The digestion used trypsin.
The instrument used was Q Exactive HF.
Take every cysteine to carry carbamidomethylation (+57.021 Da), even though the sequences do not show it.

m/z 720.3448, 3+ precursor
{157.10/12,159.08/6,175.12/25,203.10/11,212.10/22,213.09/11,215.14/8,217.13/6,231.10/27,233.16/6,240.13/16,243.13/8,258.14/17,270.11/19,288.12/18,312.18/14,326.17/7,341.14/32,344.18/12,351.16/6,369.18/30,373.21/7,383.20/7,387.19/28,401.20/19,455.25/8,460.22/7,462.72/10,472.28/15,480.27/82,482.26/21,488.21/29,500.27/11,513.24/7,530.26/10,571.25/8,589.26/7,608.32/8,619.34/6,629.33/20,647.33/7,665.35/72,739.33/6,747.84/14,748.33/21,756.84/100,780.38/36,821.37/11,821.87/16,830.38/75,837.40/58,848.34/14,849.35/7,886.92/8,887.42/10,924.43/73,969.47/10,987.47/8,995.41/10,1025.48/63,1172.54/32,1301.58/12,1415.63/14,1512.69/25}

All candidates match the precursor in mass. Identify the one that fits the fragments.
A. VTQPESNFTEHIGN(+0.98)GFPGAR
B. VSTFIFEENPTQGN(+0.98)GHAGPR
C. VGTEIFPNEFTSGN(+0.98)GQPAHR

The answer is C. Count of matched b and y ions: 1 for A, 1 for B and 23 for C.

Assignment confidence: confident
Matched peaks: 756.84 y14++ | 480.27 y4 | 830.38 y15++ | 924.43 y9 | 665.35 y6 | 1025.48 y10 | 837.40 y8 | 780.38 y7 | 1172.54 y11 | 341.14 int. PNE | 369.18 b4-H2O | 488.21 int. FPNE | 387.19 b4 | 231.10 int. TE | 175.12 y1 | 1512.69 y14 | 212.10 int. PN | 748.33 y14-NH3++ | 482.26 b5-H2O | 629.33 b6-H2O | 401.20 int. GTEI | 270.11 int. GTE-H2O | 288.12 int. GTE | 258.14 b3 | 240.13 b3-H2O | 821.87 y15-NH3++ | 472.28 a5 | 747.84 y14-H2O++ | 312.18 y2 | 1415.63 y13 | 157.10 b2 | 1301.58 y12 | 344.18 int. TEI | 213.09 int. TE-H2O | 203.10 int. TE-CO | 821.37 y15-H2O++ | 500.27 b5 | 969.47 b9-H2O | 887.42 y16++ isotope | 462.72 y9++ | 886.92 y16++ | 608.32 y5 | 243.13 int. EI | 215.14 int. EI-CO | 647.33 b6 | 513.24 y10++ | 326.17 int. TEI-H2O | 589.26 int. PNEFT | 159.08 int. GT | 619.34 a6